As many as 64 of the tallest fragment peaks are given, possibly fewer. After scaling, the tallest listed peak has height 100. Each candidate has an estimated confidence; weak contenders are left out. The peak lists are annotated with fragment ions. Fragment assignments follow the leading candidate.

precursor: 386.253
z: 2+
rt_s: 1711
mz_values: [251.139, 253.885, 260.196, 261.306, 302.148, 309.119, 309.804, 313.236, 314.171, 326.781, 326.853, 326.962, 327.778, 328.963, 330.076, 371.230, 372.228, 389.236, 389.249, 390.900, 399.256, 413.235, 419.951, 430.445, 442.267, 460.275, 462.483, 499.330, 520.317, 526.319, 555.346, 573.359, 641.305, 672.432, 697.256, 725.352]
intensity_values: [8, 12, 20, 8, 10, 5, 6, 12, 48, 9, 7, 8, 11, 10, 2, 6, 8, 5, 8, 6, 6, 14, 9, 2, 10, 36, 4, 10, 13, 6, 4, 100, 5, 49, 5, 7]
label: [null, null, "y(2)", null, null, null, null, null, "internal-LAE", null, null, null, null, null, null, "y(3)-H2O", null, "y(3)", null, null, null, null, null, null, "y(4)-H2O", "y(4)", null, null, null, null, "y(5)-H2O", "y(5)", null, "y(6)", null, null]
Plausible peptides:
1. VVLAELK - 99%
Matched intensity: 57%
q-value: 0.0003
Source protein: Bifunctional protein HldE (hldE, Q9A2C5)
Organism: Caulobacter vibrioides
Observed mass: 770.491 Da

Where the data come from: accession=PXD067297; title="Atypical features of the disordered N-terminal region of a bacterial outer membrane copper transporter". Species of origin: Caulobacter vibrioides NA1000. Experimental condition: strain: NA1000; medium: PYE. The proteins were cleaved with trypsin. Acquired on timsTOF Pro.